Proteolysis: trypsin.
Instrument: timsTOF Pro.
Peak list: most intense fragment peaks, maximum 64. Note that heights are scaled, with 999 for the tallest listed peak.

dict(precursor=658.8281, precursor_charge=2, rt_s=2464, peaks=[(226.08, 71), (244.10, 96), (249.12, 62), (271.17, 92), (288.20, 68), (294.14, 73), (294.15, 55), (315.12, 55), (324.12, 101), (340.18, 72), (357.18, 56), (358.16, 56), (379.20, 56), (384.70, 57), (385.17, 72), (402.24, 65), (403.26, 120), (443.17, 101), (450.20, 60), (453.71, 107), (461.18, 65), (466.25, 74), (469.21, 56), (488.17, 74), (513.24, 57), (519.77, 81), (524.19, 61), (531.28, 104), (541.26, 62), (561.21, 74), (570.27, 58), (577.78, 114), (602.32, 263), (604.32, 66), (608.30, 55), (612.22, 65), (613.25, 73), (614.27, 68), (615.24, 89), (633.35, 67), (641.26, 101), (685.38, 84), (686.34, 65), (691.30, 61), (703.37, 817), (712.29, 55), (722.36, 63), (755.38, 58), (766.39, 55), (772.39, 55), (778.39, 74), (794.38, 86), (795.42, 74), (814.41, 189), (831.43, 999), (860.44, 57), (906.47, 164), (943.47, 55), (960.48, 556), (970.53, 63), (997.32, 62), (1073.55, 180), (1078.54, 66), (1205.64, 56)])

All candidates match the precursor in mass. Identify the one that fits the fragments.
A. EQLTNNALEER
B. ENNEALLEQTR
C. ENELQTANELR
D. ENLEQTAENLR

Choice D (ENLEQTAENLR). Ion matches (b and y): 0 for A, 1 for B, 7 for C and 9 for D.

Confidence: 0.99
Peaks accounted for:
831.43,y(7)+
703.37,y(6)+
960.48,y(8)+
602.32,y(5)+
814.41,y(7)-NH3+
1073.55,y(9)+
531.28,y(4)+
271.17,y(2)-NH3+
226.08,b(2)-H2O+
288.20,y(2)+
614.27,b(5)+
402.24,y(3)+
686.34,y(6)-NH3+
357.18,b(3)+